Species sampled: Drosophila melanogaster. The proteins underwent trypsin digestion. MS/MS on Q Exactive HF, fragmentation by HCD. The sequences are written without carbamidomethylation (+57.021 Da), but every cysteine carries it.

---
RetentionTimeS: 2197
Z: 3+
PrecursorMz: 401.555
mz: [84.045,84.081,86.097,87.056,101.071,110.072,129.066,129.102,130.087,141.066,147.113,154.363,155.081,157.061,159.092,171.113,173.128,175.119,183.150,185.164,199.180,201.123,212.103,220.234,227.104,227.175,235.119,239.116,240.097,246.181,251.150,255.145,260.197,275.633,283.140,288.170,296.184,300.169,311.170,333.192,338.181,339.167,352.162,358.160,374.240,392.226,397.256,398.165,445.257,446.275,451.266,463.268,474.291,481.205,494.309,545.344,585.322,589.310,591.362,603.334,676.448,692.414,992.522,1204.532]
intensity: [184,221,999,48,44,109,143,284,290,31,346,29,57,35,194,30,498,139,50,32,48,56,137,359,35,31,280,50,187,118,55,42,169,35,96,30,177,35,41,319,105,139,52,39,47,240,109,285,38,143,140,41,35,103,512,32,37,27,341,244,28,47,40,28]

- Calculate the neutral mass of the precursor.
  The value is 1201.643 Da, the product of (m/z − 1.00728) and 3.

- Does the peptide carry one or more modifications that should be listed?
  No, there is none to report.

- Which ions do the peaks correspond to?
  147.113 y1 +K, 260.197 y2 +L, 397.256 y3 +H, 494.309 y4 +P, 591.362 y5 +P, 296.184 y5^2+, 692.414 y6 +T, 992.522 y10, 129.102 y1-H2O, 130.087 y1-NH3, 183.150 a2, 212.103 internal-PGG, 283.140 internal-PGGA, 398.165 internal-PGGAD, 445.257 internal-PPHL, 84.081 immonium K-NH3, 86.097 immonium L/I, 110.072 immonium H

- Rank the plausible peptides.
  IPGGADTPPHLK (99%)

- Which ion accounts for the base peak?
  The ion immonium L/I gives the peak at m/z 86.097; it corresponds to the immonium ion of leucine or isoleucine.

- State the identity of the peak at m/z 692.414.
  The m/z 692.414 peak is y6, meaning the last 6 residues (TPPHLK), charge 1+.